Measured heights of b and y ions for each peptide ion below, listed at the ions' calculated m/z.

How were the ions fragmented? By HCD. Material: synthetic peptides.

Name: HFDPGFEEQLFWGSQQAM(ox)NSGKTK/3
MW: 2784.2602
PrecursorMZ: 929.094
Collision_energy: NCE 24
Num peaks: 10
285.135 999 b(2)
400.162 999 b(3)
600.770 166 b(10)(2+)
719.841 166 y(13)(2+)
1087.448 166 b(9)
1193.560 833 y(21)(2+)
1200.532 166 b(10)
1251.074 666 y(22)(2+)
1252.595 333 y(12)
1347.600 166 b(11)

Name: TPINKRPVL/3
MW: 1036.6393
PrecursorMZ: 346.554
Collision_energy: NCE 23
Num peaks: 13
132.102 90 y(1)
199.108 20 b(2)
328.223 20 y(3)
355.719 10 b(6)(2+)
363.735 60 y(6)(2+)
404.245 10 b(7)(2+)
420.277 180 y(7)(2+)
453.780 130 b(8)(2+)
468.803 999 y(8)(2+)
484.324 20 y(4)
612.419 30 y(5)
726.462 130 y(6)
839.546 30 y(7)

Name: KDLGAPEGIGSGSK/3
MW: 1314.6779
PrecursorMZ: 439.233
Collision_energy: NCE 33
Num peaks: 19
147.113 90 y(1)
234.145 100 y(2)
244.129 150 b(2)
274.656 20 y(6)(2+)
291.166 170 y(3)
291.666 30 b(6)(2+)
356.187 20 b(7)(2+)
378.198 150 y(4)
414.235 60 b(4)
416.214 160 y(9)(2+)
435.220 909 y(5)
485.272 999 b(5)
548.304 110 y(6)
582.325 40 b(6)
605.325 569 y(7)
711.367 30 b(7)
734.368 170 y(8)
768.389 220 b(8)
831.421 20 y(9)

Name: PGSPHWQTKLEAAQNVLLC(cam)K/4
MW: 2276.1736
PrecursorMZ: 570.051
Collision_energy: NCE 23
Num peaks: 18
307.143 154 y(2)
420.228 230 y(3)
468.574 77 b(13)(3+)
476.225 77 b(5)
511.260 384 b(14)(3+)
533.312 999 y(4)
549.274 538 b(15)(3+)
566.799 154 b(10)(2+)
573.303 154 y(10)(2+)
582.297 307 b(16)(3+)
632.380 230 y(5)
702.357 230 b(13)(2+)
727.381 154 y(19)(3+)
746.423 384 y(6)
766.386 154 b(14)(2+)
823.408 538 b(15)(2+)
872.942 154 b(16)(2+)
874.482 77 y(7)